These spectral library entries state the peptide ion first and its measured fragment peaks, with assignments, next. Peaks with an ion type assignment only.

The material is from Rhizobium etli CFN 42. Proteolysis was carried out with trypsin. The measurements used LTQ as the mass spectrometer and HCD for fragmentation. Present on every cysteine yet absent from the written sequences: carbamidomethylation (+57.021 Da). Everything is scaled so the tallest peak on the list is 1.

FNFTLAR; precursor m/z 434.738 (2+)
112.087   0.11 [immonium R-NH3]
120.081   1.00 [immonium F]
157.109   0.10 [y1-H2O+]
157.134   0.03 [LA-CO internal]
158.093   0.06 [y1-NH3+]
175.119   0.31 [y1+]
185.129   0.03 [LA internal]
221.129   0.03 [FT-CO internal]
229.130   0.04 [y2-NH3+]
234.124   0.08 [a2+]
245.093   0.14 [b2-NH3+]
246.157   0.11 [y2+]
249.124   0.03 [FT internal]
262.119   0.22 [b2+]
342.214   0.03 [y3-NH3+]
359.241   0.22 [y3+]
460.288   0.30 [y4+]
589.345   0.04 [y5-H2O+]
590.329   0.03 [y5-NH3+]
607.357   0.61 [y5+]
704.374   0.19 [y6-NH3+]
721.403   0.26 [y6+]
Confidence in the match: near certain, 99%

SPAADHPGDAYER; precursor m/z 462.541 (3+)
110.072   0.16 [immonium H]
136.076   0.05 [immonium Y]
141.103   0.06 [PA-CO internal]
155.082   0.02 [PG internal]
157.098   0.32 [a2+]
158.093   0.02 [y1-NH3+]
169.098   0.04 [PA internal]
175.120   0.14 [y1+]
185.093   0.15 [b2+]
225.099   0.06 [DH-CO internal]
235.120   0.04 [HP internal]
238.119   0.02 [b3-H2O+]
240.135   0.02 [PAA internal]
253.094   0.08 [DH internal]
256.130   0.04 [b3+]
270.109   0.03 [PGD internal]
304.162   0.02 [y2+]
324.131   0.09 [ADH internal]
341.147   0.02 [PGDA internal]
355.162   0.07 [PAAD internal]
395.168   0.16 [AADH internal]
404.186   0.45 [y7++]
433.531   0.30 [y12+++]
442.195   0.02 [b5+]
467.226   0.05 [y3+]
472.716   0.13 [y8++]
492.222   0.15 [PAADH internal]
530.229   0.05 [y9++]
538.264   0.21 [y4+]
551.259   0.03 [a6+]
556.743   0.04 [y10-H2O++]
561.243   0.03 [b6-H2O+]
565.748   0.17 [y10++]
579.254   0.02 [b6+]
592.262   0.07 [y11-H2O++]
601.267   0.58 [y11++]
649.794   0.08 [y12++]
653.291   0.11 [y5+]
710.313   0.34 [y6+]
790.341   0.02 [y7-NH3+]
807.365   1.00 [y7+]
944.425   0.05 [y8+]
1059.450   0.02 [y9+]
Confidence in the match: near certain, 99%